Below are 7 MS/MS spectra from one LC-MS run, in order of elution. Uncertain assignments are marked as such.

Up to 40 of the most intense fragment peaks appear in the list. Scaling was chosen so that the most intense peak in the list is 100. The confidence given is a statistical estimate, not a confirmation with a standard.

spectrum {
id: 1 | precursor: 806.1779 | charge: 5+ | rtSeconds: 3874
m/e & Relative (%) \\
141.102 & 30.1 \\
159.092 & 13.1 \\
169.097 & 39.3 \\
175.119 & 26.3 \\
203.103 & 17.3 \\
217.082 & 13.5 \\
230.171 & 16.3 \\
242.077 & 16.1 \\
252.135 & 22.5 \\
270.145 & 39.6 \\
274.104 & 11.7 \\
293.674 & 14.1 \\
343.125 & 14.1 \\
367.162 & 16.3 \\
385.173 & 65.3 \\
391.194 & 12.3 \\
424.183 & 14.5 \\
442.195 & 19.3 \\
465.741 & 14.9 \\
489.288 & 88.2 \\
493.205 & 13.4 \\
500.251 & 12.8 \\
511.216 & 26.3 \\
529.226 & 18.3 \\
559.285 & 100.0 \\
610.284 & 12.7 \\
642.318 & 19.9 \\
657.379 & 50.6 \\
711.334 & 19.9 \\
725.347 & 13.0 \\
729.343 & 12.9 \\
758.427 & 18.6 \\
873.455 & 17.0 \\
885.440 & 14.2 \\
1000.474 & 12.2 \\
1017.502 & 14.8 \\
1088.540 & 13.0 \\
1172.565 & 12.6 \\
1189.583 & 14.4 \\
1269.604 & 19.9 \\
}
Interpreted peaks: 141.10 = PA-CO internal, 169.10 = PA internal, 175.12 = y1, 217.08 = TD internal, 230.17 = whole tag, 252.14 = ATP-H2O internal, 270.15 = ATP internal, 274.10 = TDG internal, 385.17 = PATD internal, 391.19 = y3, 442.20 = PATDG internal, 489.29 = b3, 529.23 = PATDGS internal, 559.29 = y5, 642.32 = y6-H3PO4, 657.38 = b5, 758.43 = b6, 873.46 = b7, 885.44 = y9-H3PO4, 1000.47 = y10-H3PO4, 1017.50 = b9, 1088.54 = b10, 1172.57 = y12-H3PO4, 1189.58 = b11, 1269.60 = y13-H3PO4
Leading candidate: [TMT6plex]-SATPATDGSATPATDGSVTPATDGSITPATDGSVT[Phospho]PATDR, 85%; else none of these, 15%
Protein: CaM kinase-like vesicle-associated protein (Camkv, Q3UHL1) | Order taken from the database: S1-T3, P4-A5, G8-S9, P12-T35, P36-A37, T38-D39

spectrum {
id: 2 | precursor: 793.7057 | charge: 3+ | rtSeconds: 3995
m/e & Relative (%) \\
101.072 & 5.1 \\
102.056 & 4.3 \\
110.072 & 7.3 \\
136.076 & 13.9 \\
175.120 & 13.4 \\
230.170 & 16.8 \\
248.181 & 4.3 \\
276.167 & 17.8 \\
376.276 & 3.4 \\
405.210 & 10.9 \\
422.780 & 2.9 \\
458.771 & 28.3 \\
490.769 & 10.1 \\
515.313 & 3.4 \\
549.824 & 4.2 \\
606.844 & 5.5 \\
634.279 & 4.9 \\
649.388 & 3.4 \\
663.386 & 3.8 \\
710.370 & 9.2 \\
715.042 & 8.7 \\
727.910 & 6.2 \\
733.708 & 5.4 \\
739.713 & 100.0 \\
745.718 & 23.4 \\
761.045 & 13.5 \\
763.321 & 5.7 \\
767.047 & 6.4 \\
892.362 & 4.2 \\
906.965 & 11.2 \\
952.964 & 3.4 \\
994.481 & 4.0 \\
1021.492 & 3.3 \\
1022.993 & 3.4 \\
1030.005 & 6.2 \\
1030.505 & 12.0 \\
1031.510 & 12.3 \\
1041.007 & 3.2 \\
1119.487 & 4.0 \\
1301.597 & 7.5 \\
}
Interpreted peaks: 102.06 = Imm-E, 175.12 = y1, 230.17 = whole tag, 276.17 = y2, 405.21 = y3, 490.77 = b4++, 634.28 = y5, 761.05 = precursor-H3PO4+++, 763.32 = y6, 892.36 = y7, 952.96 = y14-H3PO4++, 1119.49 = y9, 1301.60 = y11-H3PO4
Leading candidate: [TMT6plex]-M[Oxidation]MK[TMT6plex]DIS[Phospho]NLEENDETR, 90%; else [TMT6plex]-MM[Oxidation]K[TMT6plex]DIS[Phospho]NLEENDETR, 10%
Too few site-determining ions to place the modification firmly.
Protein: Sodium-dependent neutral amino acid transporter SLC6A17 (Slc6a17, Q8BJI1) | Order taken from the database: M1-D4, I5-S6, N7-L8, N11-D12

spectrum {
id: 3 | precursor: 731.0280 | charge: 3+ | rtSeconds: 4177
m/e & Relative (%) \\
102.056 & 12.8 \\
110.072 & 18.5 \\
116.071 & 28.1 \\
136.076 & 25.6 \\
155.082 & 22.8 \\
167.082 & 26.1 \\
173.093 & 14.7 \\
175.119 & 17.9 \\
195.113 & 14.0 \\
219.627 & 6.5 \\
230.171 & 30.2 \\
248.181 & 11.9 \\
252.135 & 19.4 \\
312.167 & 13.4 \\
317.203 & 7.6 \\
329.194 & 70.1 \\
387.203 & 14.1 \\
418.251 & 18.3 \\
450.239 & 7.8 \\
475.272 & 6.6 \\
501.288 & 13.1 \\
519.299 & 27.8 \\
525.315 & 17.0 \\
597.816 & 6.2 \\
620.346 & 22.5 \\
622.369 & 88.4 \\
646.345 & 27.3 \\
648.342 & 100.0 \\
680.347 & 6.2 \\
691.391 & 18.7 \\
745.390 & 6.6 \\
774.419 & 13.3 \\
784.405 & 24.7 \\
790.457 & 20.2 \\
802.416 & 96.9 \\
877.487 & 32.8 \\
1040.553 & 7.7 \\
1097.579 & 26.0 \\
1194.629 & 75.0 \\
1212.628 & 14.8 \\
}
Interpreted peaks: 102.06 = Imm-E, 136.08 = Imm-Y, 155.08 = PG internal, 175.12 = y1, 195.11 = PP internal, 230.17 = whole tag, 252.14 = PGP internal, 312.17 = y3-NH3, 317.20 = b1, 329.19 = y3, 418.25 = b2, 501.29 = b3-H2O, 519.30 = b3, 525.32 = y5, 597.82 = y12-H3PO4++, 620.35 = a4, 622.37 = y6, 646.35 = y13-H3PO4++, 648.34 = b4, 691.39 = y7-H3PO4, 745.39 = b5, 774.42 = a6, 784.41 = b6-H2O, 790.46 = y8-H3PO4, 802.42 = b6, 877.49 = y9-H3PO4, 1040.55 = y10-H3PO4, 1097.58 = y11-H3PO4, 1194.63 = y12-H3PO4
Leading candidate: [TMT6plex]-STTEPGPPGYSVS[Phospho]PPVPGR, 99%
Protein: Hepatic and glial cell adhesion molecule (Hepacam, Q640R3) | Order taken from the database: P7-S13, P15-V16, P17-G18

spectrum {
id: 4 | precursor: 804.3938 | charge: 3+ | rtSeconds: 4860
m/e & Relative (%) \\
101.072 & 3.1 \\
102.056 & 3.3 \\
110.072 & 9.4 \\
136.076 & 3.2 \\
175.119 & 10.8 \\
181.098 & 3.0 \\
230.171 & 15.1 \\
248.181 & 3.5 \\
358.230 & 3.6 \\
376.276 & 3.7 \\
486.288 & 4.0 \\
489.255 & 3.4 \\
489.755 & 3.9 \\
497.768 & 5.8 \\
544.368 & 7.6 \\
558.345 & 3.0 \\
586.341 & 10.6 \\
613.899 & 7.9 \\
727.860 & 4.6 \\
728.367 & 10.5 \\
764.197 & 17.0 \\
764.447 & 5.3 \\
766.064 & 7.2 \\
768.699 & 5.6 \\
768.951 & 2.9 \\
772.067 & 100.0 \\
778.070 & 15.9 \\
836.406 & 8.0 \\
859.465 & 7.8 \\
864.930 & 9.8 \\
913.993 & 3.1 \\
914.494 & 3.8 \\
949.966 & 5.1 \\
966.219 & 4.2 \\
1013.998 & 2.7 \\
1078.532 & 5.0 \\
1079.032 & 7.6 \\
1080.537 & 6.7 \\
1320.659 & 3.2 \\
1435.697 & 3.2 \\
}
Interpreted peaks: 101.07 = Imm-Q, 102.06 = Imm-E, 110.07 = Imm-H, 136.08 = Imm-Y, 175.12 = y1, 230.17 = whole tag, 489.26 = b7-NH3++, 489.76 = b7-NH3++ isotope, 497.77 = b7++, 558.35 = a4, 586.34 = b4, 727.86 = b11-H3PO4++, 859.47 = y7, 1014.00 = y17-H3PO4++
Leading candidate: [TMT6plex]-GLGEHRDYLS[Phospho]DSELNQLR, 85%; else [TMT6plex]-GLGEHRDY[Phospho]LSDSELNQLR, 5%
Too few site-determining ions to place the modification firmly.
Protein: Protein bassoon (Bsn, O88737) | Order taken from the database: G1-E4, H5-D7, Y8-D11, S12-L17

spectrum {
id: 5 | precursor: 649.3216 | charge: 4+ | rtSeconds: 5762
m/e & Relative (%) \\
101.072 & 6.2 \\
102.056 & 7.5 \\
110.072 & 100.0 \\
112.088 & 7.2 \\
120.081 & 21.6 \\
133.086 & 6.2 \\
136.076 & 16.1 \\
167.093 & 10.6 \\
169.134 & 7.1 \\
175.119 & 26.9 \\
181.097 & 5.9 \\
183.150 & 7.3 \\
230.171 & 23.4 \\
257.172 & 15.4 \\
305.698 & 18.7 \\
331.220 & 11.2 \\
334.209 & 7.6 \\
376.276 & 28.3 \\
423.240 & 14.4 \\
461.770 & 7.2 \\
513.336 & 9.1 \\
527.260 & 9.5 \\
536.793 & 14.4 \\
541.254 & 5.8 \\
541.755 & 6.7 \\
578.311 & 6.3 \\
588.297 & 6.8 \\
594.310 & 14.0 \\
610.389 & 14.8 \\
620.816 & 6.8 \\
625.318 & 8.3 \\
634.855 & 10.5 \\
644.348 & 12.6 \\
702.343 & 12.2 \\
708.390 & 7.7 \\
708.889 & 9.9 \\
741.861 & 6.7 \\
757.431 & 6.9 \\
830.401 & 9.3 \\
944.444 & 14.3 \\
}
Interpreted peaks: 101.07 = Imm-Q, 102.06 = Imm-E, 110.07 = Imm-H, 112.09 = Imm-R-NH3, 120.08 = Imm-F, 175.12 = y1, 230.17 = whole tag, 536.79 = y9++, 541.25 = b7++, 541.76 = b7++ isotope, 578.31 = y10-H3PO4++, 588.30 = b3, 634.86 = y11-H3PO4++, 702.34 = b4, 708.39 = y12-H3PO4++, 708.89 = y12-H3PO4++ isotope, 830.40 = b5, 944.44 = b6
Leading candidate: [TMT6plex]-DGWNQNHFIT[Phospho]PVSTLERDR, 95%
Protein: Plakophilin-4 (Pkp4, Q68FH0) | Order taken from the database: D1-W3, F8-T10, P11-D18

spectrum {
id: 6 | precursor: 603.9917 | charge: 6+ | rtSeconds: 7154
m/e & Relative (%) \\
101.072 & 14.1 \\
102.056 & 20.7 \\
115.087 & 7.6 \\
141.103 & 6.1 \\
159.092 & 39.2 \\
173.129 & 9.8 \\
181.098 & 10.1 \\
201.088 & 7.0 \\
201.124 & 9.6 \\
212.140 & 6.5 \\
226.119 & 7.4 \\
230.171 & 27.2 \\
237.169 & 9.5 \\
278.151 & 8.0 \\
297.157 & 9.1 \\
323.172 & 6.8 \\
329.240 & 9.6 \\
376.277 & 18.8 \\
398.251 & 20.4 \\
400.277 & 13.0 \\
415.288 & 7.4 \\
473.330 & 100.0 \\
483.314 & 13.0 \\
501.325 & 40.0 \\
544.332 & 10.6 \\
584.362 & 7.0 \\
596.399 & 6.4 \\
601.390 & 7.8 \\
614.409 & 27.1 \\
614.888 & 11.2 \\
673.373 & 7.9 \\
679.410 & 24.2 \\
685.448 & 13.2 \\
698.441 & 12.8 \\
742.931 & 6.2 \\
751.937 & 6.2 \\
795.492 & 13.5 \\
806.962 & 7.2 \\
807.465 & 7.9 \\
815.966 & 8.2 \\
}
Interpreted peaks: 101.07 = Imm-Q, 102.06 = Imm-E, 159.09 = Imm-W, 173.13 = SL-CO internal, 201.09 = AE internal, 201.12 = SL internal, 226.12 = PQ internal, 230.17 = whole tag, 237.17 = y2++, 297.16 = PAQ internal, 323.17 = PPQ internal, 329.24 = b1, 376.28 = y1, 398.25 = y5++, 400.28 = b2, 415.29 = GK[TMT6plex] internal, 473.33 = y2, 483.31 = b3-H2O, 501.33 = b3, 544.33 = EGK[TMT6plex] internal, 584.36 = y3-NH3, 596.40 = b4-H2O, 601.39 = y3, 614.41 = b4, 614.89 = b8++, 673.37 = EGK[TMT6plex]E internal, 679.41 = b9++, 685.45 = b5, 698.44 = y4, 795.49 = y5, 806.96 = b11-H2O++, 807.47 = b11-H2O++ isotope, 815.97 = b11++
Leading candidate: [TMT6plex]-VATLAEGK[TMT6plex]EWSLESS[Phospho]PAQNWTPPQPK[TMT6plex], 40%; else [TMT6plex]-VATLAEGK[TMT6plex]EWSLESSPAQNWT[Phospho]PPQPK[TMT6plex], 35%; else [TMT6plex]-VATLAEGK[TMT6plex]EWSLES[Phospho]SPAQNWTPPQPK[TMT6plex], 10%; else [TMT6plex]-VATLAEGK[TMT6plex]EWS[Phospho]LESSPAQNWTPPQPK[TMT6plex], 10%
Too few site-determining ions to place the modification firmly.
Protein: ADP-ribosylation factor GTPase-activating protein 1 (Arfgap1, Q9EPJ9)

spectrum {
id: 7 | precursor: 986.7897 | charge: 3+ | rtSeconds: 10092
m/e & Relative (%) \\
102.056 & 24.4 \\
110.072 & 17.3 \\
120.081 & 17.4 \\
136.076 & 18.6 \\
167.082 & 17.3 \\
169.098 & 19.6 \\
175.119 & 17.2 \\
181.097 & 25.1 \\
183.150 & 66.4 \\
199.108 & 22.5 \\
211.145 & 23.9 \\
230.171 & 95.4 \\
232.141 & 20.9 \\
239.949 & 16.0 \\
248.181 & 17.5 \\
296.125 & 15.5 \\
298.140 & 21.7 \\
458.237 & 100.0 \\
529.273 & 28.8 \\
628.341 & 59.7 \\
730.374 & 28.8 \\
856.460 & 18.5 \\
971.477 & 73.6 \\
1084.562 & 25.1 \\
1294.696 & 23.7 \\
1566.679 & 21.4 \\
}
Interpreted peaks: 102.06 = Imm-E, 169.10 = AP internal, 175.12 = y1, 181.10 = y3++, 183.15 = PL-CO internal, 211.15 = PL internal, 230.17 = whole tag, 232.14 = y2, 298.14 = APE internal, 458.24 = y4, 529.27 = y5, 628.34 = y6, 730.37 = b5-H3PO4, 856.46 = y8, 971.48 = y9, 1084.56 = y10, 1294.70 = y12, 1566.68 = b12-H3PO4
Leading candidate: [TMT6plex]-TGLC[Carbamidomethyl]S[Phospho]PEDNSLT[Phospho]PLLDEVVAPEGR, 60%; else [TMT6plex]-TGLC[Carbamidomethyl]S[Phospho]PEDNS[Phospho]LTPLLDEVVAPEGR, 15%; else [TMT6plex]-T[Phospho]GLC[Carbamidomethyl]SPEDNSLT[Phospho]PLLDEVVAPEGR, 10%; else none of these, 15%
Too few site-determining ions to place the modification firmly.
Protein: Protein FAM171A2 (Fam171a2, A2A699)

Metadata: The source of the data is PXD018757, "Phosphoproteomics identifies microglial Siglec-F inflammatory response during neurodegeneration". The analysed material came from Mus musculus. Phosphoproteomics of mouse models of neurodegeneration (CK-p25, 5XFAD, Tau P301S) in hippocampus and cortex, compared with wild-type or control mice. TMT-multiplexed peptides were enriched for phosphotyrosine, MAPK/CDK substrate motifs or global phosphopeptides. Sample details: method: TMT labelled, phosphopeptide enrichment, LC-MS/MS. Proteolytic enzyme: trypsin. Peptide fragmentation: HCD.